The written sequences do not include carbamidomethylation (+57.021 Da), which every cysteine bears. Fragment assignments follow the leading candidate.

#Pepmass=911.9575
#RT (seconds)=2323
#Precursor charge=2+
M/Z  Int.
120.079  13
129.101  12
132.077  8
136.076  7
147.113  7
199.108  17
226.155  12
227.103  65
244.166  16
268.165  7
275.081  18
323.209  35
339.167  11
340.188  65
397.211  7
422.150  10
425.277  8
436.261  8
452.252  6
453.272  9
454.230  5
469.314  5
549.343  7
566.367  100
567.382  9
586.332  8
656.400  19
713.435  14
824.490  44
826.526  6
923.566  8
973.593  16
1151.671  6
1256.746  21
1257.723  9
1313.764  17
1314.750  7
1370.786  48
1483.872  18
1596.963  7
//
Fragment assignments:
* 147.113 = y1 +K
* 656.400 = y6
* 824.490 = y8 +PA
* 923.566 = y9 +V
* 1151.671 = y11 +DL
* 1314.750 = y12 +Y
* 275.081 = b2 +NC
* 422.150 = b3 +F
* 453.272 = y9-H2O^2+
* 268.165 = internal VPA
* 549.343 = internal PAPAVI
* 120.079 = immonium F
* 136.076 = immonium Y
Sequences that fit:
1. NCFSYDLVPAPAVIEK (99%)
Mods: only the fixed ones; Theoretical neutral mass: 1821.8971 Da; Mass error: +1.8 ppm; Intensity explained: 23%; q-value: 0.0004; Termini: one end was not made by the enzyme

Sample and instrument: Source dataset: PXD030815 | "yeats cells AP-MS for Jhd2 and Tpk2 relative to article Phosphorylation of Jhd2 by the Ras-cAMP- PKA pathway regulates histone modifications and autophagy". Species sampled: Saccharomyces cerevisiae. Sample details: material: affinity-purified protein complexes from cell lysate; medium: YPD rich medium; time: grown to OD600 1.0; extract: anti-FLAG or IgG bead affinity purification, on-bead trypsin digest. Enzyme used for proteolysis: trypsin. Fragmentation by HCD; spectra measured on Q Exactive HF.